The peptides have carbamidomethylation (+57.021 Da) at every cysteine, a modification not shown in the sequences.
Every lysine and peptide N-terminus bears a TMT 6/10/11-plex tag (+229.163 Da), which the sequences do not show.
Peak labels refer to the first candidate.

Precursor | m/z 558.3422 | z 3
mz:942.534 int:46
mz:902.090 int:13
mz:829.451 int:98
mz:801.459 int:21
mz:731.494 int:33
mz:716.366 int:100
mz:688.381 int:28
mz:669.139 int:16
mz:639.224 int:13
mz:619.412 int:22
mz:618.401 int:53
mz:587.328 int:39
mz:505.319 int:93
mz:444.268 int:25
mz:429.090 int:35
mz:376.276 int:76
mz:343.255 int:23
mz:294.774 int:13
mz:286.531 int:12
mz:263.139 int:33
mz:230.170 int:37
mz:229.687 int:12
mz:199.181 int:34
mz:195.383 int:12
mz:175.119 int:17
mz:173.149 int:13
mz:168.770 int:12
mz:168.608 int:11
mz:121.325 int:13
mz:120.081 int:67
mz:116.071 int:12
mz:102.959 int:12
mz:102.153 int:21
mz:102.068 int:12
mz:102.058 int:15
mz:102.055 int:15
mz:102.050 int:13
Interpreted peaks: y1 +K (376.276), y2 +E (505.319), y3 +L (618.401), y4 +L (731.494), b1 +L (343.255), b3 +ED (587.328), b4 +E (716.366), b5 +I (829.451), b6 +L (942.534), a5 (801.459), immonium E (102.055), intact tag (230.170)
Sequence: LEDEILLLEK [0.99]
Calculated mass: 1672.0064 Da
Mass error: -1.0 ppm
Bonds covered: 8 of 9
Protein match: Melanoma inhibitory activity protein 2 (Mia2, A0A8I5ZSK4)
Protein positions: 745-754
Species: Rattus norvegicus

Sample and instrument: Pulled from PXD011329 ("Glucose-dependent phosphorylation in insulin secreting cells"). The sample was taken from Rattus norvegicus. The sample: strain: INS-1E; material: cell lysate; medium: Krebs-Ringer bicarbonate HEPES buffer; multiplexed conditions: high glucose 16.7 mM and low glucose 2.5 mM at 5, 30 and 60 min. The protease used was trypsin. Run on LTQ Orbitrap Elite.